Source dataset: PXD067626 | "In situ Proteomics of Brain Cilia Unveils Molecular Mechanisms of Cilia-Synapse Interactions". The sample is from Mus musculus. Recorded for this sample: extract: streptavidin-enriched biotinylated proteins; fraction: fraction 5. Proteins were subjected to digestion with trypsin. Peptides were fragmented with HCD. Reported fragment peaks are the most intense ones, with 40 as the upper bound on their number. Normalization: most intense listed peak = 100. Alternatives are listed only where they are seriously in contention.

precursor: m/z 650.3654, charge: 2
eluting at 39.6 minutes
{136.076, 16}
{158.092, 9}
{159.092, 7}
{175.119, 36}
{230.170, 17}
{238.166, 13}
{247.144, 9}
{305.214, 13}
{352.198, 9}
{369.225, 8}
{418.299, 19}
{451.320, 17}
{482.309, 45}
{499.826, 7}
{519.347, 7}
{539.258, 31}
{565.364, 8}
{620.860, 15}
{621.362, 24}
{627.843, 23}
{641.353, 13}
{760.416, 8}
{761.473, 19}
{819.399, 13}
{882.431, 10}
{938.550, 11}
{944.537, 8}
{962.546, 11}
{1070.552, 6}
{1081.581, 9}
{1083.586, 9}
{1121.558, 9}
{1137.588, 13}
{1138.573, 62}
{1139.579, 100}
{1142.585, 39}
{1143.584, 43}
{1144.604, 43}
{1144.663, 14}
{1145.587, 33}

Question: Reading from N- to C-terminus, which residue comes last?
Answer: It is arginine (R).

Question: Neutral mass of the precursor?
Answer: By the relation M = (m/z − 1.00728) × 2, M is 1298.716 Da.

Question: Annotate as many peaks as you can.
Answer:
175.119: y_1
539.258: y_5
882.431: y_8
418.299: b_1
519.347: b_2
761.473: b_4
962.546: b_7
158.092: y_1-NH3
944.537: b_7-H2O
136.076: Y immonium
305.214: cleaved tag

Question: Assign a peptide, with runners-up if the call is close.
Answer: (tmtpro)-LTLEGGSYR (0.99)

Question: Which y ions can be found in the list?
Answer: y1, y5 and y8.

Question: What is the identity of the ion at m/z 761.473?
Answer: m/z 761.473 = b_4; the first 4 residues (LTLE), charge 1+.